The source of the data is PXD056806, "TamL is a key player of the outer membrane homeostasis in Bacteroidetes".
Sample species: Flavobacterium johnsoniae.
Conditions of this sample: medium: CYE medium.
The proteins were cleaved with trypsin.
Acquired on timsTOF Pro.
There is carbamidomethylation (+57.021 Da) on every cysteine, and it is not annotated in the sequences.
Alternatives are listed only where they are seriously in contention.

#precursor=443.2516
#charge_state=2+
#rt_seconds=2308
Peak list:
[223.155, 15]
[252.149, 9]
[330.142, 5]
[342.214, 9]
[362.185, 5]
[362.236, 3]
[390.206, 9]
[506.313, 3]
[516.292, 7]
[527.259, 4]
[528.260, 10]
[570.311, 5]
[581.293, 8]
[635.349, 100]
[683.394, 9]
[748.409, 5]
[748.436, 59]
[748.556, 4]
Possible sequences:
#1 HIEFAIR | high
Formula: C41H64N12O10 | Calculated monoisotopic mass: 884.4868 Da | Explained intensity: 73% | Protein match: Smr domain-containing protein (SAMN05444388_105254, A0A1M5P6Y6) | Species: Flavobacterium johnsoniae | Neutral mass: 884.489 Da | Residues whose order the peaks leave open: A5-R7
Peak assignments:
a2: 223.16
y3-NH3: 342.21
b3-H2O: 362.19
y4: 506.31
b4: 527.26
y5: 635.35
y6: 748.44